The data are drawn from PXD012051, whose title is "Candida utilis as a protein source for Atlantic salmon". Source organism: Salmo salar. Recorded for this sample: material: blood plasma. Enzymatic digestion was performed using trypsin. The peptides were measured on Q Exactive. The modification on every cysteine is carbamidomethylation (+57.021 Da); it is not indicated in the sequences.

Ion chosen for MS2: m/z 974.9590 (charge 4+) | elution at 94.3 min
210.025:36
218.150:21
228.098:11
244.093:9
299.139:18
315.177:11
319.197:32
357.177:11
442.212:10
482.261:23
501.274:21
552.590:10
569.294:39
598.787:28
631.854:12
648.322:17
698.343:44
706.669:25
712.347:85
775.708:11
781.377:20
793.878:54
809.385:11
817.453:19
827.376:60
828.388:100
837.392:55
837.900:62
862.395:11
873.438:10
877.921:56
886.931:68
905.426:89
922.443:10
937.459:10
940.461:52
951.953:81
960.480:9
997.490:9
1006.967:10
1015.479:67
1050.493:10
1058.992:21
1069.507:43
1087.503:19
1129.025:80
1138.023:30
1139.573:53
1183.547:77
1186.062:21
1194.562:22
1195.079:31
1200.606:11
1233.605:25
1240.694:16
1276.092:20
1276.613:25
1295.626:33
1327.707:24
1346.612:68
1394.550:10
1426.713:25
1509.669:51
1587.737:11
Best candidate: ASRPFSMQPHGVQYSVEQSGTLYYNELEESYTAK (99%)
Modified residues: none | Molecular formula: C172H254N44O58S | Calculated monoisotopic mass: 3895.7999 Da | Error: +1.8 ppm | Bonds covered: 23 of 33 | Source protein: ferroxidase (cp, A0A1S3KL83) | Species: Salmo salar | Residues the ladder does not order: A1-R3, P4-Q8, P9-G11, E17-Q18, A33-K34
Peak annotations: {"y2": 218.150, "int. NE": 244.093, "b3": 315.177, "y3": 319.197, "int. VEQ": 357.177, "y4": 482.261, "y5": 569.294, "b11(2+)": 598.787, "b12(2+)": 648.322, "y6": 698.343, "b13(2+)": 712.347, "b14(2+)": 793.878, "y7": 827.376, "b15-18(2+)": 828.388, "b15(2+)": 837.392, "b15(2+) M+1": 837.900, "y14(2+)": 862.395, "b16-18(2+)": 877.921, "b16(2+)": 886.931, "b8": 905.426, "y8-18": 922.443, "y8": 940.461, "b18-17(2+)": 1006.967, "b18(2+)": 1015.479, "b19-17(2+)": 1050.493, "b19(2+)": 1058.992, "y9": 1069.507, "b20(2+)": 1087.503, "b21-18(2+)": 1129.025, "b21(2+)": 1138.023, "y10": 1183.547, "b22-17(2+)": 1186.062, "b22(2+)": 1194.562, "b23(2+)": 1276.092, "b12": 1295.626, "y11": 1346.612, "y12": 1509.669}